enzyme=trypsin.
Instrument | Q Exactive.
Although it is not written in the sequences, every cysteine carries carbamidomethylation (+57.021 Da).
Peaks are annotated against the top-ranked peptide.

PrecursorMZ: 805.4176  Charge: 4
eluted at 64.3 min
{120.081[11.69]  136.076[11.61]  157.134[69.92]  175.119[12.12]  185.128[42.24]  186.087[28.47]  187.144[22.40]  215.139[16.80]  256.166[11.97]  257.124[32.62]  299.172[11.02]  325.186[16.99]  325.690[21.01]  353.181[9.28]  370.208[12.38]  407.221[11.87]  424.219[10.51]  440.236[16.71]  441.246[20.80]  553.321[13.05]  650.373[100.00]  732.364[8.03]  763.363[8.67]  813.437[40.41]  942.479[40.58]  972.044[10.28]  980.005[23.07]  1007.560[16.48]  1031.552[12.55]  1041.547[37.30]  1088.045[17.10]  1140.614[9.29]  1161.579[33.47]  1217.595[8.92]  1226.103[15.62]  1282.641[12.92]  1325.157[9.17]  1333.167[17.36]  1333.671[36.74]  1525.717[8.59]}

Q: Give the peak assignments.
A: 175.119 y1; 440.236 y4; 553.321 y5; 650.373 y6; 325.690 y6²⁺; 813.437 y7; 407.221 y7²⁺; 942.479 y8; 1041.547 y9; 1140.614 y10; 980.005 y17²⁺; 1088.045 y19²⁺; 1161.579 y20²⁺; 1226.103 y21²⁺; 1282.641 y22²⁺; 1333.167 y23²⁺; 185.128 b2; 256.166 b3; 370.208 b4; 441.246 b5; 1333.671 b24²⁺; 1217.595 y21-NH3²⁺; 353.181 b4-NH3; 424.219 b5-NH3; 1325.157 b24-NH3²⁺; 157.134 a2; 186.087 int(AN); 187.144 int(IT-CO); 215.139 int(IT); 257.124 int(ANA); 299.172 int(IAN); 120.081 F immonium; 136.076 Y immonium

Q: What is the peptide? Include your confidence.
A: AIANAITLEFTDGTRFEEVVVEYPIGHAR
Confidence: firm
Runners-up: none

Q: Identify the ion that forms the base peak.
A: The peak at m/z 650.373 is assigned to y6, which represents the last 6 residues (PIGHAR), charge 1+.

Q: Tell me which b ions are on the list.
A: b2, b3, b4, b5 and b24.

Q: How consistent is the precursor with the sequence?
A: Calc. m/z 805.4175, error +0.2 ppm.